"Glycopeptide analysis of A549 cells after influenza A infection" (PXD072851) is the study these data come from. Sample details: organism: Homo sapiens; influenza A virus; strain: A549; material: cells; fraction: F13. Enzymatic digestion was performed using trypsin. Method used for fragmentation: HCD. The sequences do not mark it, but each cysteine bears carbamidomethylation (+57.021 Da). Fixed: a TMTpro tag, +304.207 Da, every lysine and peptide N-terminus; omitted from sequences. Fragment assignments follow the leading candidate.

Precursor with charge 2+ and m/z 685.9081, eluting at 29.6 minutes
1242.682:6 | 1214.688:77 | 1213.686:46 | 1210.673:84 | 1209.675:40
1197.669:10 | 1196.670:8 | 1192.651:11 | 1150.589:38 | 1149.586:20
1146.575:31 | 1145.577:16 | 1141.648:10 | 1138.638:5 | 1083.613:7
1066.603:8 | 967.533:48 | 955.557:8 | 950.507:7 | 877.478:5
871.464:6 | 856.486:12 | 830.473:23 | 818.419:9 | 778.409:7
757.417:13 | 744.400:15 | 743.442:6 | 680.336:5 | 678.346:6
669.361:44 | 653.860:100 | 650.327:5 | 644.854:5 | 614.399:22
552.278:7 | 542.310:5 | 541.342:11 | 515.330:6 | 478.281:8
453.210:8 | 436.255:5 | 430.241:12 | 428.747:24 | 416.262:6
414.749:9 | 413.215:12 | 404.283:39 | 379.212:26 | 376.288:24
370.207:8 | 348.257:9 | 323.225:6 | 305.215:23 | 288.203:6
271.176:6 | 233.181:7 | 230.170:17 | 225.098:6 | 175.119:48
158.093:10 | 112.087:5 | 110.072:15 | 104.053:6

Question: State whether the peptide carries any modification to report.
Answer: No, there is none to report.

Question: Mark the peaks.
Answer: 175.119 = y1 | 288.203 = y2 | 416.262 = y3 | 515.330 = y4 | 614.399 = y5 | 743.442 = y6 | 830.473 = y7 | 967.533 = y8 | 404.283 = b1 | 541.342 = b2 | 757.417 = b4 | 379.212 = b4²⁺ | 856.486 = b5 | 428.747 = b5²⁺ | 955.557 = b6 | 478.281 = b6²⁺ | 1083.613 = b7 | 542.310 = b7²⁺ | 158.093 = y1-NH3 | 271.176 = y2-NH3 | 950.507 = y8-NH3 | 370.207 = b4-H2O²⁺ | 376.288 = a1 | 453.210 = internal HSEV | 110.072 = Imm-H | 112.087 = Imm-R-NH3 | 305.215 = cleaved tag

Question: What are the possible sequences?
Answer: VHSEVVQIR
Posterior probability: 0.99

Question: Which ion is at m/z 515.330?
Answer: m/z 515.330 is y4: the last 4 residues (VQIR), charge 1+.

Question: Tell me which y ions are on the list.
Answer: y1, y2, y3, y4, y5, y6, y7 and y8.

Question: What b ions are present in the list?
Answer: b1, b2, b4, b5, b6 and b7.

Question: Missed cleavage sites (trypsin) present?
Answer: It has none.